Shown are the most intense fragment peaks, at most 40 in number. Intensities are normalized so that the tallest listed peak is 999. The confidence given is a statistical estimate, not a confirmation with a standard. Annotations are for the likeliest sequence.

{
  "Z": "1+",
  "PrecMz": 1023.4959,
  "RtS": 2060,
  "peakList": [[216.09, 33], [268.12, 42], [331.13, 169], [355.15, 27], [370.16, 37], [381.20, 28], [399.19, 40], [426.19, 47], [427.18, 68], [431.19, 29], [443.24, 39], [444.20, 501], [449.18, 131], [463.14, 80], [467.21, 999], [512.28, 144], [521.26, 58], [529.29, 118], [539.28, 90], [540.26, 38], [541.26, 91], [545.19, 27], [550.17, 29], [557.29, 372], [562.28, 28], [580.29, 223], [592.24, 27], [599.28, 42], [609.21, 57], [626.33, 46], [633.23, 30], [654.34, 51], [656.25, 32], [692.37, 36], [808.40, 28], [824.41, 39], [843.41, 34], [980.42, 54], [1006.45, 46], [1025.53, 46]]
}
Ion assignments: [(370.16, "y3 +TSY"), (467.21, "y4 +P"), (580.29, "y5 +L"), (808.40, "y7 +DL"), (216.09, "b2 +NT"), (444.20, "b4 +DL"), (557.29, "b5 +L"), (654.34, "b6 +P"), (562.28, "y5-18"), (426.19, "b4-18"), (539.28, "b5-18"), (540.26, "b5-17"), (824.41, "b8-18"), (529.29, "a5"), (443.24, "int. TDLL")]
First choice: NTDLLPTSY
Chance of being right: 99%
PTMs: none | Precursor error: -3.3 ppm | Bonds covered: 4 of 8 | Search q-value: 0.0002 | Observed mass: 1022.489 Da

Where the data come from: Organism of origin: Homo sapiens. Conditions of this sample: material: pleural effusion cells; clinical group: epithelioid malignant pleural mesothelioma; extract: HLA class I peptides (W6/32 immunoprecipitation). Undigested sample; no protease applied. Run on Bruker Daltonics timsTOF series.